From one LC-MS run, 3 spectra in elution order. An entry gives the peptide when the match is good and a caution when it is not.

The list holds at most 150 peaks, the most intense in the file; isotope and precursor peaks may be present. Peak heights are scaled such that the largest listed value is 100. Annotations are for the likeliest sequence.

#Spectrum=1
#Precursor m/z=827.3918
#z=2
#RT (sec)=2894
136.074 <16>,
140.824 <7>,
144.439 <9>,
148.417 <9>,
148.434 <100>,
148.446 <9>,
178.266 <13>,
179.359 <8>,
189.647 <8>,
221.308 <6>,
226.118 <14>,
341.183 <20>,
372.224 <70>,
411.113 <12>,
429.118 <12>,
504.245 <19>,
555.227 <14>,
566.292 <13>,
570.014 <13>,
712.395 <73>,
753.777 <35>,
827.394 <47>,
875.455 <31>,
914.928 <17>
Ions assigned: 372.22 (y(3)), 712.40 (y(6)), 875.46 (y(7)), 827.39 (p 2+), 341.18 (PKD internal), 504.25 (YPKD internal), 566.29 (PKDPQ internal), 136.07 (immonium Y)
Interpretation: YGQDDSLYPKDPQK
Confidence: 60%

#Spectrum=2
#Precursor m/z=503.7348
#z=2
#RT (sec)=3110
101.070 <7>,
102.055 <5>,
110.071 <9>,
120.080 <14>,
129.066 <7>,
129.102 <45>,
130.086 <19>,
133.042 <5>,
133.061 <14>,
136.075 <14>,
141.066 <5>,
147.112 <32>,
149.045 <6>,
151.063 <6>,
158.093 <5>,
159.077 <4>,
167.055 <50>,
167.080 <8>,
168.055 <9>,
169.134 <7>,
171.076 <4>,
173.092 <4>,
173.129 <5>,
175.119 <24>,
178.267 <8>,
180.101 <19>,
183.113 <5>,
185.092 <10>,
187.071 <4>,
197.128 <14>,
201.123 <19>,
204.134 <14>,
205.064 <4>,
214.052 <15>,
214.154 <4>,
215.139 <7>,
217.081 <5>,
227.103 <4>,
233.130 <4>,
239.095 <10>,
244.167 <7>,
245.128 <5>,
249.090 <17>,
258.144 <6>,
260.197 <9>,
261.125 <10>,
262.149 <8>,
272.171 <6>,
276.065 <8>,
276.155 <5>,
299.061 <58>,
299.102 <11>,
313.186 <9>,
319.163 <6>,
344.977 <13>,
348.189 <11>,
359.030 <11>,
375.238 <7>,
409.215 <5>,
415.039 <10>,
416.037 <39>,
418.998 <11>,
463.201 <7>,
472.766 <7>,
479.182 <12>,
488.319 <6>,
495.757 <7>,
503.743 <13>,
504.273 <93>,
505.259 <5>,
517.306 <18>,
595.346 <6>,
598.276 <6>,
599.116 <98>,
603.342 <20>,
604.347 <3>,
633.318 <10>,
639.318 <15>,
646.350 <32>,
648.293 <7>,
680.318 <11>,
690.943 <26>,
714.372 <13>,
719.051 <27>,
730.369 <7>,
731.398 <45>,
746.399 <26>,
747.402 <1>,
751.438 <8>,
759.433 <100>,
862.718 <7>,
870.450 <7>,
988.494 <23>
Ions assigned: 175.12 (y(1)), 262.15 (y(2)), 375.24 (y(3)), 488.32 (y(4)), 603.34 (y(5)), 731.40 (y(6)), 276.07 (b(2)), 158.09 (y(1)-NH3), 245.13 (y(2)-NH3), 714.37 (y(6)-NH3), 101.07 (immonium Q), 133.04 (immonium C(cam)), 604.35 (y(5) iso1)
Interpretation: DC(+57.02)QDLLSR
Confidence: 90%
Monoisotopic mass: 1005.4549 Da
Explained intensity: 11%
Residues whose order the peaks leave open: D1-C2

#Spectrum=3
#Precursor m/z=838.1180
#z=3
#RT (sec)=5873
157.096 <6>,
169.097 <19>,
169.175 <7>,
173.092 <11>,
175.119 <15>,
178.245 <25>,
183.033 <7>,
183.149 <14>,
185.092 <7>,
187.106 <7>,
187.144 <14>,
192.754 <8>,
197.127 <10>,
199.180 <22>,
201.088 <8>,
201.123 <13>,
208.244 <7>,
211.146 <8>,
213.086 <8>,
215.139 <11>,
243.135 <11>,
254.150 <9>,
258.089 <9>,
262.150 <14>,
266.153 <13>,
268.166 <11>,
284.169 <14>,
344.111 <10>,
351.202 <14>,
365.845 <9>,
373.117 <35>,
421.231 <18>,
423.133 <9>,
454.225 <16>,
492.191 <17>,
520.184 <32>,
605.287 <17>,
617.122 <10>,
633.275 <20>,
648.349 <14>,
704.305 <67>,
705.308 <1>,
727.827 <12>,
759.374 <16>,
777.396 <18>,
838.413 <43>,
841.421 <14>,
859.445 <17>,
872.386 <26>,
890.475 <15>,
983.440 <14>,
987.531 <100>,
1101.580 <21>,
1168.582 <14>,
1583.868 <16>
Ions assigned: 284.17 (y(2)), 421.23 (y(3)), 648.35 (y(6)), 777.40 (y(7)), 890.48 (y(8)), 987.53 (y(9)), 1101.58 (y(10)), 859.45 (b(7)), 759.37 (y(7)-H2O), 841.42 (b(7)-H2O), 199.18 (a(2)), 268.17 (PAV internal), 373.12 (PC(+57.02)D internal), 423.13 (C(+57.02)DF internal), 454.23 (NPIE internal), 520.18 (PC(+57.02)DF internal), 704.31 (PC(+57.02)DFIA internal), 705.31 (PC(+57.02)DFIA internal iso1)
Interpretation: LIPC(+57.02)DFIAPAVTLNPIEGGIHHK
Confidence: 90%
Monoisotopic mass: 2511.3308 Da
Explained intensity: 48%
Residues whose order the peaks leave open: L1-I7, A8-L13, G18-I20, H22-K23

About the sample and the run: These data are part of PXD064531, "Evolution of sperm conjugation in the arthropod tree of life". The study traces how sperm conjugation evolved across arthropods and uses comparative proteomics of spermatostyles (sperm conjugate structures) from true bugs to test for molecular convergence with beetles. Spermatostyles pooled from several males were prepared in two replicate samples per species, each split into four gel slices. The digestion used trypsin. The measurements were made on Orbitrap Fusion Lumos.